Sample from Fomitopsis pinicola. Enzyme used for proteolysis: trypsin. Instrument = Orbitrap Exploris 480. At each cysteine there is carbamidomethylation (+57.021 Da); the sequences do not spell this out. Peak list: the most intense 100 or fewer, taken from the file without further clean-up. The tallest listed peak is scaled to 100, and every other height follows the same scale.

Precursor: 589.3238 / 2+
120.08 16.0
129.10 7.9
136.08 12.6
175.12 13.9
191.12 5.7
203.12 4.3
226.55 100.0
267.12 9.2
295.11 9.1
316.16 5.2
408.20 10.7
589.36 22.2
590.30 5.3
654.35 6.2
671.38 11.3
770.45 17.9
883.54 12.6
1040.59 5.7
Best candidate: M[+15.9949]FLVNSPVVR (0.90)
Mods: oxidation on M1 | Molecular formula: C53H88N14O14S | Mass error: +0.5 ppm | Share of listed intensity explained: 39% | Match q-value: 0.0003 | Observed mass: 1176.633 Da | Residues whose order the peaks leave open: M1-F2, N5-V9
Labelled peaks:
ion	m/z
imm. F	120.08
y1	175.12
a2	267.12
b2	295.11
b3	408.20
y6-NH3	654.35
y6	671.38
y7	770.45
y8	883.54